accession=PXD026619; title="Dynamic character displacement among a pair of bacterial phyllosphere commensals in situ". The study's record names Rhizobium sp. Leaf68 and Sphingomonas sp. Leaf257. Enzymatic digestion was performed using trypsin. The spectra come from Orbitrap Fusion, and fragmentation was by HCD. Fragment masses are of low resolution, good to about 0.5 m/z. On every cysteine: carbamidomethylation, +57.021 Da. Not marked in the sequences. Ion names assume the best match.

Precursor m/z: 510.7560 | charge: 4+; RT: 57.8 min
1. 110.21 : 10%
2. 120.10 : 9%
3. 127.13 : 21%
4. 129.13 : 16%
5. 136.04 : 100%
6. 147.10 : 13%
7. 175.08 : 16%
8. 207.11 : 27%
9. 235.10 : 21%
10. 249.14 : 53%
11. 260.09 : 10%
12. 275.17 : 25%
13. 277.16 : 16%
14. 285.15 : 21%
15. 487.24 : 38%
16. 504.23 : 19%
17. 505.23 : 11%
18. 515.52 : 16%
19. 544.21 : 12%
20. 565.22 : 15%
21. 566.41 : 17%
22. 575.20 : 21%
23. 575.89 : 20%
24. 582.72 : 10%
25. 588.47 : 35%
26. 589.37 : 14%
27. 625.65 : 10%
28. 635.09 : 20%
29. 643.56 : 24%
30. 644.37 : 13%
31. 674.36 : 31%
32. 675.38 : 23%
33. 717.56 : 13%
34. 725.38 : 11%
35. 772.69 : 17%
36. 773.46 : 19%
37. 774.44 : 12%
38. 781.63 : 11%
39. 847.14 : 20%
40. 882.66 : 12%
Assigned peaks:
* 147.10 = y1+
* 275.17 = y3+
* 487.24 = y5+
* 588.47 = y6+
* 725.38 = y7+
* 575.20 = y11++
* 717.56 = y13++
* 781.63 = y14++
* 847.14 = y15++
* 565.22 = y15+++
* 882.66 = y16++
* 277.16 = b2+
* 129.13 = y1-H2O+
* 249.14 = a2+
* 110.21 = immonium H
* 120.10 = immonium F
* 136.04 = immonium Y
* 589.37 = y6+ 13C
Top candidate: IYAMQFHPEVVHTPDGAK (confident, 99%)
PTMs: none; Molecular formula: C93H138N24O26S; Matched intensity: 53%; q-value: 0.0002; Protein: GMP synthase [glutamine-hydrolyzing] (guaA, A0A7Y7US27); Neutral mass: 2038.995 Da; Residues whose order the peaks leave open: I1-Y2, F6-H7, P8-V11, P14-D15, G16-A17